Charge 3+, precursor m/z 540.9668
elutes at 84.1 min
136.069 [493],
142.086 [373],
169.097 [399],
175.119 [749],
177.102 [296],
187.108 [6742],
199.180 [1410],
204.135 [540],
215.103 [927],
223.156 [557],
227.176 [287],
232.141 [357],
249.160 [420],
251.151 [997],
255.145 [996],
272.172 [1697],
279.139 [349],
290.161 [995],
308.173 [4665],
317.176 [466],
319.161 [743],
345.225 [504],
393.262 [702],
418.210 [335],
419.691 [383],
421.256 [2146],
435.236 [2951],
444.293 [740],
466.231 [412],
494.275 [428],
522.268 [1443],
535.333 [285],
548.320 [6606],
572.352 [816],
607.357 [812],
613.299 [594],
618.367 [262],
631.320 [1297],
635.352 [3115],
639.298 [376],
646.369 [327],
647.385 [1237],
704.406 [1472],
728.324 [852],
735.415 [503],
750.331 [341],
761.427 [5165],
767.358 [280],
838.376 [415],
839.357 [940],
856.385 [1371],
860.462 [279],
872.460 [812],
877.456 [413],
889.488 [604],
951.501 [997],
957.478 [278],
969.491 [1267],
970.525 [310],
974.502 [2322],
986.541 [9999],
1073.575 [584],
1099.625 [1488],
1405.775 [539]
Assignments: 986.541 y9, 187.108 a2, 548.320 y4, 761.427 y7, 308.173 int(GLH), 635.352 b6, 435.236 y3, 974.502 b10, 421.256 int(GLHL), 272.172 y2, 1099.625 y10, 704.406 y6, 522.268 b5, 647.385 y5, 251.151 int(LH), 255.145 y2-17, 215.103 b2, 607.357 a6, 872.460 y8-17, 175.119 y1, 889.488 y8, 1073.575 b11, 223.156 int(LH-28), 494.275 a5, 418.210 y3-17, 860.462 b8, 957.478 b10-17
Shortlist:
1. DVGLHLPQGGVLYPR, confident, 99%
Modifications: none
Chemical formula: C74H117N21O20
Calculated mass: 1619.8784 Da
Error: +0.1 ppm
Bond coverage: 11 of 14
Protein match: Beta-glucuronidase (g.39279, A0A1B6FKQ2)
Stretches of unproven order: D1-V2, G3-H5

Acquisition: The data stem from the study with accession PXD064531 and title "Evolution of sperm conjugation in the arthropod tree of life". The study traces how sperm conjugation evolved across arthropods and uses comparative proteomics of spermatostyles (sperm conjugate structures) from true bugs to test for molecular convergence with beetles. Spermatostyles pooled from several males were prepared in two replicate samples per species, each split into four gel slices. Conditions of this sample: organism: Cuerna striata; material: spermatostyles (pooled from several males); extract: SDS-PAGE gel slice, in-gel tryptic digest; fraction: gel slice 3. Enzymatic digestion was performed using trypsin. Instrument | Orbitrap Fusion Lumos.